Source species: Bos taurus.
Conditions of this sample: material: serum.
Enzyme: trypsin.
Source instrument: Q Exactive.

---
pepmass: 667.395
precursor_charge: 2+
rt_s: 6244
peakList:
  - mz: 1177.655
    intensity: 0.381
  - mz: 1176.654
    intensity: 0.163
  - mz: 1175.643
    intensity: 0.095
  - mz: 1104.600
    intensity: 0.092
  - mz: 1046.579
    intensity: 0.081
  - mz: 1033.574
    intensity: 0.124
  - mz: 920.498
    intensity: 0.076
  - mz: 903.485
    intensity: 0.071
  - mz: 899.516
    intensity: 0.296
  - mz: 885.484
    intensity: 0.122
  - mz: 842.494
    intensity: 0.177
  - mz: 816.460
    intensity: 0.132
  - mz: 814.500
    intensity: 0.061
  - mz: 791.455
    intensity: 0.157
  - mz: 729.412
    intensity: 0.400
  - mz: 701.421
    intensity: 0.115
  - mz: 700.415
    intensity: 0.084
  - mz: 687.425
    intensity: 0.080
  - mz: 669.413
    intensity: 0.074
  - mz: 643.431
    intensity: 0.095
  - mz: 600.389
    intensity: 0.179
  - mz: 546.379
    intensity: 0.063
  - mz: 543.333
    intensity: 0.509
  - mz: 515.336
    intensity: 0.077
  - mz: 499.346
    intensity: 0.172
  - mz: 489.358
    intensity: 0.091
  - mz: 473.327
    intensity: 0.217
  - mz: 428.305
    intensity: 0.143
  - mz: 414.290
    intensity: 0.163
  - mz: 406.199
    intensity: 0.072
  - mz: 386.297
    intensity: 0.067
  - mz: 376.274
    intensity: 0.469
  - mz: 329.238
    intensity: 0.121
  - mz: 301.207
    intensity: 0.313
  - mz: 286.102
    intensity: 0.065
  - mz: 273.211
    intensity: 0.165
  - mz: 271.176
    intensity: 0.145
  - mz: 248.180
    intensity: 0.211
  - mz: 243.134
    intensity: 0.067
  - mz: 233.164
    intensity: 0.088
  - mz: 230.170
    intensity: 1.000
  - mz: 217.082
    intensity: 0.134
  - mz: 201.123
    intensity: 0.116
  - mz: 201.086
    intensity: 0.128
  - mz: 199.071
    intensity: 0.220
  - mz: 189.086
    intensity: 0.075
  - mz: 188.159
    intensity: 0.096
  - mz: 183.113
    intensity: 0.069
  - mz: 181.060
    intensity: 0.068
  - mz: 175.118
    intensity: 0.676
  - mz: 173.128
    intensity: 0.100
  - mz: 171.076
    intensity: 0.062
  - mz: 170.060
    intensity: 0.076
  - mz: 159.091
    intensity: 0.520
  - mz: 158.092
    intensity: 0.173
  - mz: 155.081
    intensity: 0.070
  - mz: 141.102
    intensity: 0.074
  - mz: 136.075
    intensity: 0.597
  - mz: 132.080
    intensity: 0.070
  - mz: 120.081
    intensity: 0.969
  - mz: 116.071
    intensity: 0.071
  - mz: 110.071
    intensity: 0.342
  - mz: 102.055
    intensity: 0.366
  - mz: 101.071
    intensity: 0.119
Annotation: y1 +R at 175.118, y6 at 791.455, y7 +E at 920.498, y8 +L at 1033.574, b1 +(+229.16)-A at 301.207, b2 +L at 414.290, b3 +E at 543.333, b4 +W at 729.412, b5 +L at 842.494, b6 +G at 899.516, b7 +F at 1046.579, y1-NH3 at 158.092, y2-NH3 at 271.176, a1 at 273.211, a2 at 386.297, a3 at 515.336, a4 at 701.421, a5 at 814.500, int(LE) at 243.134, imm(E) at 102.055, imm(F) at 120.081, imm(W) at 159.091, intact tag at 230.170
Best hit: (+229.16)-ALEWLGFIR, probability 0.99
PTMs: a TMT 6/10/11-plex tag on the N-terminus; Monoisotopic mass: 1332.7757 Da; Share of listed intensity explained: 54%; Bonds covered: 8 of 8